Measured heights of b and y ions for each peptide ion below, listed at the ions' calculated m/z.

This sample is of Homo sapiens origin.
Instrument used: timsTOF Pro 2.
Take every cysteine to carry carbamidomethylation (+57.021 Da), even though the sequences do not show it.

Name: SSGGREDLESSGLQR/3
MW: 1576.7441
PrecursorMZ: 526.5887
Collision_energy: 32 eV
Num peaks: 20
303.178 14 y2
416.262 13 y3
445.215 12 b5
473.283 45 y4
560.315 45 y5
574.258 6 b6
645.326 14 y11^2
647.347 100 y6
673.837 12 y12^2
689.285 66 b7
702.323 17 b14^2
702.347 37 y13^2
745.863 43 y14^2
776.390 25 y7
802.369 28 b8
889.474 16 y8
931.412 17 b9
1004.501 5 y9
1018.444 8 b10
1133.543 6 y10

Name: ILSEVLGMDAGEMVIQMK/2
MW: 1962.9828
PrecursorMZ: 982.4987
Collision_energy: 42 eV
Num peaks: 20
227.175 100 b2
406.212 52 y3
443.250 64 b4
519.296 17 y4
542.318 73 b5
618.364 15 y5
655.403 39 b6
712.424 58 b7
749.405 51 y6
843.464 30 b8
878.447 27 y7
935.469 52 y8
958.491 44 b9
1006.506 44 y9
1029.529 26 b10
1086.550 40 b11
1121.533 56 y10
1252.573 37 y11
1309.595 16 y12
1422.679 43 y13

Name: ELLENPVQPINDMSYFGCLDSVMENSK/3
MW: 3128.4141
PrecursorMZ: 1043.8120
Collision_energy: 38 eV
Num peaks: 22
234.145 67 y2
348.188 59 y3
477.230 60 y4
485.261 33 b4
591.760 79 y10^2
599.304 77 b5
608.271 40 y5
693.805 20 y12^2
707.339 20 y6
775.337 63 y13^2
794.371 54 y7
795.425 96 b7
909.398 100 y8
923.483 50 b8
1103.976 39 y19^2
1133.620 18 b10
1168.006 70 y20^2
1182.513 21 y10
1239.534 60 y11
1362.690 37 b12
1386.603 18 y12
1387.609 9 y24^2

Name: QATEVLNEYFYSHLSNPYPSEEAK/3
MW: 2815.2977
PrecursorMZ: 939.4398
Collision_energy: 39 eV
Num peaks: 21
301.151 32 b3
529.262 34 b5
642.346 50 b6
660.320 53 y6
756.389 41 b7
811.378 35 y14^2
823.383 17 y7
884.912 64 y15^2
885.431 54 b8
920.436 78 y8
948.942 44 b16^2
966.444 53 y16^2
1030.965 17 y17^2
1048.495 60 b9
1087.987 45 y18^2
1144.529 100 y19^2
1194.063 46 y20^2
1195.563 55 b10
1234.595 51 y11
1258.584 50 y21^2
1309.108 62 y22^2

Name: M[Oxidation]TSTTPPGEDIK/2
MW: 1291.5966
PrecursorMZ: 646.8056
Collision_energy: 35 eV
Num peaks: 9
336.122 91 b3
437.170 83 b4
538.218 49 b5
635.271 74 b6
658.341 100 y6
755.393 89 y7
789.345 29 b8
856.441 53 y8
918.387 91 b9

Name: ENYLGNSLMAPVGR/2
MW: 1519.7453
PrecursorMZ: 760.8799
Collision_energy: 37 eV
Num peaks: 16
232.140 41 y2
244.093 30 b2
407.156 33 b3
428.262 55 y4
499.299 57 y5
520.240 28 b4
630.339 60 y6
743.423 70 y7
778.337 28 b7
830.455 27 y8
944.498 23 y9
1001.520 100 y10
1022.461 33 b9
1114.604 52 y11
1277.667 5 y12
1289.620 14 b12

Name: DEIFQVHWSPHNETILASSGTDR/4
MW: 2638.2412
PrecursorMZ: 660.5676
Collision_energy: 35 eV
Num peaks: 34
245.077 32 b2
290.146 40 y2
347.162 10 y7^2
358.161 25 b3
391.194 25 y3
435.211 23 b7^2
448.215 34 y4
505.229 17 b4
535.247 52 y5
575.291 24 y11^2
622.279 46 y6
633.288 29 b5
688.823 14 b11^2
693.316 100 y7
700.842 32 y13^2
732.356 13 b6
745.844 20 b12^2
749.368 31 y14^2
792.884 26 y15^2
806.400 41 y8
810.365 31 b13^2
860.889 15 b14^2
869.415 18 b7
885.924 45 y16^2
917.431 16 b15^2
919.484 16 y9
973.973 22 b16^2
1009.492 6 b17^2
1020.532 17 y10
1055.495 14 b8
1142.526 11 b9
1149.575 13 y11
1239.579 7 b10
1376.638 17 b11

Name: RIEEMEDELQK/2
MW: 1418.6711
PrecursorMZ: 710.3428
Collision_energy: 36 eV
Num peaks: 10
388.255 100 y3
528.278 67 b4
632.325 41 y5
659.318 93 b5
788.361 43 b6
892.408 27 y7
903.388 52 b7
1032.430 76 b8
1145.514 51 b9
1273.573 20 b10

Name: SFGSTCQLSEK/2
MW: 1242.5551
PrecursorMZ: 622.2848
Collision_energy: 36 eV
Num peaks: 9
235.108 41 b2
363.187 39 y3
476.271 57 y4
604.330 12 y5
764.361 29 y6
865.408 21 y7
952.440 13 y8
1009.462 100 y9
1156.530 12 y10

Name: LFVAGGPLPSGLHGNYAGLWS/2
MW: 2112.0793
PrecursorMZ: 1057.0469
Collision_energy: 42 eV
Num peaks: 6
292.129 50 y2
360.228 22 b3
755.445 100 b8
867.400 76 y8
1358.649 48 y13
1417.759 52 b15